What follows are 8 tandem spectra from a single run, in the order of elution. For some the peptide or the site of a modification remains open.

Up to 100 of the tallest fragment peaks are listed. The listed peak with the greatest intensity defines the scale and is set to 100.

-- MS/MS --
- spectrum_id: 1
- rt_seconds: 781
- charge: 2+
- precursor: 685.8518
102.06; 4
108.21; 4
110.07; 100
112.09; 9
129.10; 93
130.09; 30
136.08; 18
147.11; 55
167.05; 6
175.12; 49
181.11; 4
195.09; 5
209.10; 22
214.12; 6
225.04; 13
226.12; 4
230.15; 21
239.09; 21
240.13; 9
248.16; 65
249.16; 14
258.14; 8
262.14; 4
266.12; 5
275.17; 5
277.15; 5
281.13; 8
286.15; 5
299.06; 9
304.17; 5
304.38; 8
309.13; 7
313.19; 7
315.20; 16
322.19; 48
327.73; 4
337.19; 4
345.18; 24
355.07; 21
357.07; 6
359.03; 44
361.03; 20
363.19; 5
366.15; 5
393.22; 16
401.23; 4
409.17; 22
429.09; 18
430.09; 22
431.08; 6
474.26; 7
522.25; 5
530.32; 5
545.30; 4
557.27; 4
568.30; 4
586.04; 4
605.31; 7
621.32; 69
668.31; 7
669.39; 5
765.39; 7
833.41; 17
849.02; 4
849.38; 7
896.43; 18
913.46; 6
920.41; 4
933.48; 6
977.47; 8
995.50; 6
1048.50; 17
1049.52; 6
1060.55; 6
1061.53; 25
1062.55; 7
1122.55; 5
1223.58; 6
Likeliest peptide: LAHAKEDIEDTK via the M+1 peak
Posterior probability: 99%
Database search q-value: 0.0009
Peak identities:
- 110.07: imm H
- 129.10: y1-H2O+
- 248.16: y2+
- 147.11: y1+
- 322.19: b3+
- 130.09: y1-NH3+
- 345.18: y3-H2O+
- 230.15: y2-H2O+
- 1048.50: y9+
- 393.22: b4+
- 977.47: y8+
- 605.31: y5+
- 765.39: b7+
- 849.38: y7+
- 1223.58: b11+
- 363.19: y3+
- 304.17: b3-H2O+
- 1122.55: b10+
- 102.06: imm E
- 337.19: int(HAK)

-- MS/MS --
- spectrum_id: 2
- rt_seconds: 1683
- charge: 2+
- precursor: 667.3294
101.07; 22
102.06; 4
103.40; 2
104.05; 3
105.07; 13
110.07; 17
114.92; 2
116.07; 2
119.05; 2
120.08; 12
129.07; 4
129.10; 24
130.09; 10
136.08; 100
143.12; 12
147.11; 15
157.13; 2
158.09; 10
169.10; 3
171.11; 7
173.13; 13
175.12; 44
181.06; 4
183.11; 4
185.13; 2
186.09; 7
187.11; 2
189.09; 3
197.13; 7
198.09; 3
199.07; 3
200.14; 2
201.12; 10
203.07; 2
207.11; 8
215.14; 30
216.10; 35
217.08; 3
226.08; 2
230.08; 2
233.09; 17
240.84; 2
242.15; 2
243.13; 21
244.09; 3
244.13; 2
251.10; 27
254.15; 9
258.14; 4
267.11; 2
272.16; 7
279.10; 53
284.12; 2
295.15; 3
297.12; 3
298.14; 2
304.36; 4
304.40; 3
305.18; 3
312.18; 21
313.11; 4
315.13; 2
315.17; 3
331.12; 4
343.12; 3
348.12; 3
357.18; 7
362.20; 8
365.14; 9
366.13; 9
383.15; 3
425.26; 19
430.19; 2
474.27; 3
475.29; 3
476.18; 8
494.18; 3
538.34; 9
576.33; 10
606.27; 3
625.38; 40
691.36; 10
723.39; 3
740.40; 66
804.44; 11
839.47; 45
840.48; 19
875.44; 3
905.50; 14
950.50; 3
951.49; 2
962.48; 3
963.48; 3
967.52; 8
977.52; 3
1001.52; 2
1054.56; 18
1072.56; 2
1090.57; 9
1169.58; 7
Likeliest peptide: YDSQVDSILHR via the M+1 peak
Posterior probability: 99%
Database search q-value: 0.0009
Peak identities:
- 136.08: imm Y
- 740.40: y6+
- 279.10: b2+
- 839.47: y7+
- 175.12: y1+
- 625.38: y5+
- 216.10: int(SQ)
- 251.10: a2+
- 101.07: imm Q
- 312.18: y2+
- 425.26: y3+
- 1054.56: y9+
- 110.07: imm H
- 173.13: int(SI-CO)
- 201.12: int(SI)
- 158.09: y1-NH3+
- 366.13: b3+
- 538.34: y4+
- 476.18: b4-H2O+
- 967.52: y8+
- 1169.58: y10+
- 331.12: int(DSQ)
- 183.11: int(SI-H2O)
- 313.11: int(DSQ-H2O)
- 950.50: y8-NH3+
- 315.17: int(SQV)
- 723.39: y6-NH3+
- 295.15: y2-NH3+
- 348.12: b3-H2O+
- 198.09: int(SQ-H2O)
- 494.18: b4+
- 203.07: int(DS)

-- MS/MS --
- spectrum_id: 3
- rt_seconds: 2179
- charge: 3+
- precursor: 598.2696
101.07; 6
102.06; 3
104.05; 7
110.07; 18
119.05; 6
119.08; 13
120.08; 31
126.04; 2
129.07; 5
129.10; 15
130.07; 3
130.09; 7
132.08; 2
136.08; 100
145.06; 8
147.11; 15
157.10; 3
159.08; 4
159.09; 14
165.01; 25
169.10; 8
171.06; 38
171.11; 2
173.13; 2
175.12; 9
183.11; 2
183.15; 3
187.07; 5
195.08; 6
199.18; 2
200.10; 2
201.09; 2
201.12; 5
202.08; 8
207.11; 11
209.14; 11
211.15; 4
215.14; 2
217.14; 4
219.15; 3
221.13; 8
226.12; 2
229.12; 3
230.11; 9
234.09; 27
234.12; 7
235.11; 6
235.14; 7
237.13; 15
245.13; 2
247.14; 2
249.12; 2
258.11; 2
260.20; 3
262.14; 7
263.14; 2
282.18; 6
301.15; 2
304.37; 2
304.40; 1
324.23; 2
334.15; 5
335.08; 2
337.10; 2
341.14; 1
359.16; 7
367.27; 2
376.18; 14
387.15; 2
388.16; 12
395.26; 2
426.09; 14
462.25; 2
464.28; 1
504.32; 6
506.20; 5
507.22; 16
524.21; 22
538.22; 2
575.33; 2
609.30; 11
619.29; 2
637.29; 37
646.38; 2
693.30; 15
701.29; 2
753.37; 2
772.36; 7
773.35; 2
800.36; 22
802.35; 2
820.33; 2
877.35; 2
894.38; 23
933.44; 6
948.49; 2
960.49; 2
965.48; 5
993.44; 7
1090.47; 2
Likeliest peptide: unidentified

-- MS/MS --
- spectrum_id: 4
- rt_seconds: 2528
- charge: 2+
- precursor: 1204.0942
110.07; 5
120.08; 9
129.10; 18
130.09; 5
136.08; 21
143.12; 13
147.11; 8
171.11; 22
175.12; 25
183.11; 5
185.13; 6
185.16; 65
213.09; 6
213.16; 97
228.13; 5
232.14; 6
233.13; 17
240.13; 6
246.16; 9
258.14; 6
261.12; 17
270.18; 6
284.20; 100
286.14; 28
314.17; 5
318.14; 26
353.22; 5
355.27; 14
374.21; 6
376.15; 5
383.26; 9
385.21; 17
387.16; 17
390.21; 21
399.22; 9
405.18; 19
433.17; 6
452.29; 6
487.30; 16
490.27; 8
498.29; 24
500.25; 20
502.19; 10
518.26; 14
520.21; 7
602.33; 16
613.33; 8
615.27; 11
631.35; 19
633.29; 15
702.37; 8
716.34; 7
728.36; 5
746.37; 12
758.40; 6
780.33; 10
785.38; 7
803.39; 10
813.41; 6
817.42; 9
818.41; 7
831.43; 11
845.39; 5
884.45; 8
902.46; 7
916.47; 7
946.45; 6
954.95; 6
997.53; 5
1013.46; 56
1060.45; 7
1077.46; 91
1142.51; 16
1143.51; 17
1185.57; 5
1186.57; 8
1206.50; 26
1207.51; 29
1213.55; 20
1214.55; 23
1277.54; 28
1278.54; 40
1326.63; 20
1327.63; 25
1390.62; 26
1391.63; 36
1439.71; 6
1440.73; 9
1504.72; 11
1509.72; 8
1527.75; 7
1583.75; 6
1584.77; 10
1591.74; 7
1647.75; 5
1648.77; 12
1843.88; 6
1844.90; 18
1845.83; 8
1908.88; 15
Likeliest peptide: IVAVDPYGSILAEPAEM(ox)NEGSAR via the M+2 peak
Posterior probability: 99%
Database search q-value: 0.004
Peak identities:
- 284.20: b3+
- 213.16: b2+
- 1077.46: y10+
- 185.16: a2+
- 1013.46: y10-CH4SO+
- 1278.54: y12+ isotope
- 1391.63: y13+ isotope
- 1207.51: y11+ isotope
- 1277.54: y12+
- 286.14: int(AVD)
- 318.14: int(PYG)
- 1206.50: y11+
- 1390.62: y13+
- 1327.63: y13-CH4SO+ isotope
- 175.12: y1+
- 498.29: b5+
- 1214.55: y12-CH4SO+ isotope
- 390.21: y4+
- 136.08: imm Y
- 1213.55: y12-CH4SO+
- 1326.63: y13-CH4SO+
- 631.35: int(PYGSIL)
- 405.18: int(PYGS)
- 1844.90: y18-CH4SO+ isotope
- 385.21: int(VAVD)
- 1143.51: y11-CH4SO+ isotope
- 1142.51: y11-CH4SO+
- 633.29: y6+
- 518.26: int(PYGSI)
- 355.27: a4+
- 1648.77: y16+ isotope
- 780.33: y7+
- 383.26: b4+
- 1440.73: y14-CH4SO+ isotope
- 246.16: y2+
- 884.45: b9-H2O+
- 902.46: b9+
- 758.40: b7+
- 270.18: int(VAV)
- 240.13: int(GSI-H2O)
- 1583.75: y16-CH4SO+
- 1843.88: y18-CH4SO+
- 433.17: int(DPYG)
- 258.14: int(GSI)
- 1439.71: y14-CH4SO+
- 1647.75: y16+
- 314.17: int(LAE)
- 376.15: int(DPY)
- 997.53: b10-H2O+

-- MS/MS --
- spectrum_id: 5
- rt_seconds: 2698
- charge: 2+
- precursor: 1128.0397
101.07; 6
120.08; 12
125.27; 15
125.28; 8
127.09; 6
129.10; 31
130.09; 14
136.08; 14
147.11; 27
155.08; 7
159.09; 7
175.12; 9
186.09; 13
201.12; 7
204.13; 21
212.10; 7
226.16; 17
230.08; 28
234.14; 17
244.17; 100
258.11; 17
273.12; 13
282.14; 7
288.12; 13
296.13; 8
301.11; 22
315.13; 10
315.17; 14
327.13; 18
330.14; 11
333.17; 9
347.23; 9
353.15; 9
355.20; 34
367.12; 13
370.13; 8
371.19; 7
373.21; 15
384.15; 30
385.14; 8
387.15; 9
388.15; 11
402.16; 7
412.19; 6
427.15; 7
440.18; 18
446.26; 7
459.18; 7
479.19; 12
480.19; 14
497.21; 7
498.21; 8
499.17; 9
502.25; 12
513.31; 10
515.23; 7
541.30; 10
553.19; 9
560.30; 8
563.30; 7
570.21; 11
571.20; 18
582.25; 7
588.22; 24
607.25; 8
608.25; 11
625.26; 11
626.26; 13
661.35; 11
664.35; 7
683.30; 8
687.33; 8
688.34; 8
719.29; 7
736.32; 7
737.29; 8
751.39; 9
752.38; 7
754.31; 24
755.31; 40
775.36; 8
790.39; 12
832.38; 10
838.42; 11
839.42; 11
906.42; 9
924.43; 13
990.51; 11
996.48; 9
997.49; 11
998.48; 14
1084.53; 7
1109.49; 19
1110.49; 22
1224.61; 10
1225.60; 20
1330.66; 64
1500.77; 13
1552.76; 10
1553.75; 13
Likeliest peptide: NDASEAINNVLDSASSTSELSK via the M+3 peak
Posterior probability: 95%
Peak identities:
- 129.10: y1-H2O+
- 230.08: b2+
- 147.11: y1+
- 588.22: b6+
- 301.11: b3+
- 571.20: b6-NH3+
- 234.14: y2+
- 130.09: y1-NH3+
- 273.12: a3+
- 288.12: int(ASE)
- 839.42: y8+ isotope
- 388.15: b4+
- 997.49: y10+ isotope
- 838.42: y8+
- 570.21: b6-H2O+
- 996.48: y10+
- 347.23: y3+
- 499.17: b5-H2O+
- 370.13: b4-H2O+
- 683.30: b7-H2O+
- 563.30: y5+
- 664.35: y6+

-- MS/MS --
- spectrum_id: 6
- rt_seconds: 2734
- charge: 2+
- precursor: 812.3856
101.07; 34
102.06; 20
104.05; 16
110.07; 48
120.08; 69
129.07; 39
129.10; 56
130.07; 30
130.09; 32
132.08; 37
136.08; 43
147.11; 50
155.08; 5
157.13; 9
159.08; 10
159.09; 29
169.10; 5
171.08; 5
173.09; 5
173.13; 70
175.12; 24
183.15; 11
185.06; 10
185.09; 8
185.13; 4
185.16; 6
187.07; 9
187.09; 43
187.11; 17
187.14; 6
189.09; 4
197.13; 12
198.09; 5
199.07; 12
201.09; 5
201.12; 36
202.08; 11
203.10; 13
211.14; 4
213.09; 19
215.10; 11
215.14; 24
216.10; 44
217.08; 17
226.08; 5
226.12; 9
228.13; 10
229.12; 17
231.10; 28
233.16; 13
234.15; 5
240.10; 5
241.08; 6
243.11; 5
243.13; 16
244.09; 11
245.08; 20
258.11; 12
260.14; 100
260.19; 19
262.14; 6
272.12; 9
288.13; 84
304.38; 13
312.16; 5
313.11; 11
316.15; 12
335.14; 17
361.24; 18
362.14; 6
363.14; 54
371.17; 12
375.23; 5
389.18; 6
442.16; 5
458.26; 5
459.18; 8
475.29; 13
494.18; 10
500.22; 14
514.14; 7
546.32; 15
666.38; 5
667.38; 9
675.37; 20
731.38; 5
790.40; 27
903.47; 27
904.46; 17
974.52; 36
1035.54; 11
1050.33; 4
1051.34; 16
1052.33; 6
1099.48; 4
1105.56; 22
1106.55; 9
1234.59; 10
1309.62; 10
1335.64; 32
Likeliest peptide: TWTEMALDEANTLK via the M+1 peak
Posterior probability: 90%
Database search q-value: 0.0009
Peak identities:
- 260.14: a2+
- 288.13: b2+
- 129.10: y1-H2O+
- 147.11: y1+
- 974.52: y9+
- 1335.64: y12+
- 130.09: y1-NH3+
- 159.09: imm W
- 903.47: y8+
- 790.40: y7+
- 1105.56: y10+
- 102.06: imm E
- 675.37: y6+
- 260.19: y2+
- 361.24: y3+
- 104.05: imm M
- 546.32: y5+
- 500.22: b4-H2O+
- 475.29: y4+
- 371.17: b3-H2O+
- 1234.59: y11+
- 389.18: b3+
- 362.14: int(TEM)
- 458.26: y4-NH3+

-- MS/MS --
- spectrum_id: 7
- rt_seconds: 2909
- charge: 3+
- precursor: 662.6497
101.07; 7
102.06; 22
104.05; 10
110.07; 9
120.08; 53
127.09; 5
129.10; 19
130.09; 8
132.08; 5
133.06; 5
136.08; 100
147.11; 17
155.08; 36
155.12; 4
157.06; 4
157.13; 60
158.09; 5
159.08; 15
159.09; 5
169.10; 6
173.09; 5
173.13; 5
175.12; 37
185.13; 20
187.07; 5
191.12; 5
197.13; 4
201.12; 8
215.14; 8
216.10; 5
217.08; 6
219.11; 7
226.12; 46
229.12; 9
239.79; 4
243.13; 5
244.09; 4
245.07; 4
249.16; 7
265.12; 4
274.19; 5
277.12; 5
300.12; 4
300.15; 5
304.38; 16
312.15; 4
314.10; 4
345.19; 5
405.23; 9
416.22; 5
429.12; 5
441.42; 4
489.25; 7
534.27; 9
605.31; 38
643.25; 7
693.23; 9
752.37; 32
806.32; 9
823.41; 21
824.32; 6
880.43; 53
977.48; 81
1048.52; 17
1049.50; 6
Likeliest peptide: IDDDTTYIAPGAFAEMVR via the M+1 peak
Posterior probability: 99%
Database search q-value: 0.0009
Peak identities:
- 136.08: imm Y
- 977.48: y9+
- 157.13: int(IA-CO)
- 880.43: y8+
- 120.08: imm F
- 226.12: int(APG)
- 605.31: y5+
- 175.12: y1+
- 155.08: int(PG)
- 752.37: y6+
- 102.06: imm E
- 823.41: y7+
- 185.13: int(IA)
- 1048.52: y10+
- 104.05: imm M
- 405.23: y3+
- 229.12: b2+
- 806.32: b7-H2O+
- 534.27: y4+
- 201.12: a2+
- 643.25: b6-H2O+
- 219.11: int(AF)
- 489.25: y9++
- 169.10: int(AP)
- 217.08: int(DT)
- 274.19: y2+
- 158.09: y1-NH3+
- 127.09: int(PG-CO)
- 191.12: int(AF-CO)
- 265.12: int(TY)

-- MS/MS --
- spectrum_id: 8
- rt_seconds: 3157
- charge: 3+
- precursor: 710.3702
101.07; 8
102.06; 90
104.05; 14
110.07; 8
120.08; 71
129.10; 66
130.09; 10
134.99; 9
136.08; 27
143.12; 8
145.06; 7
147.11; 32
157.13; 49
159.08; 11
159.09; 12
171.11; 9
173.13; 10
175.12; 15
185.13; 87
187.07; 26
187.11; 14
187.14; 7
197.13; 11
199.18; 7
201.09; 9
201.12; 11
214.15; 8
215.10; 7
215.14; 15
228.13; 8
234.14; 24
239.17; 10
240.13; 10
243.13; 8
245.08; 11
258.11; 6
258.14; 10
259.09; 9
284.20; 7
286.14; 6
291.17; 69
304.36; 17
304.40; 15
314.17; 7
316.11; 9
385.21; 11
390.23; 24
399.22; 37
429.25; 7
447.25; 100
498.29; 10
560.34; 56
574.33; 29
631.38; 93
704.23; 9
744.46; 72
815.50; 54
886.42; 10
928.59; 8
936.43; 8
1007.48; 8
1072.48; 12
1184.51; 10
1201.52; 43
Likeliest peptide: no peptide assigned

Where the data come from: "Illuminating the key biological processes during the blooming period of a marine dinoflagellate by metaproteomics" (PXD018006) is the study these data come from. This sample is of Prorocentrum donghaiense origin. Sample details: material: cells (field phytoplankton); setting: coastal sea, dinoflagellate bloom area; extract: tryptic peptides, high-pH reversed-phase fraction. Digestion enzyme: trypsin. Fragmentation was carried out by HCD, with Q Exactive HF as the instrument.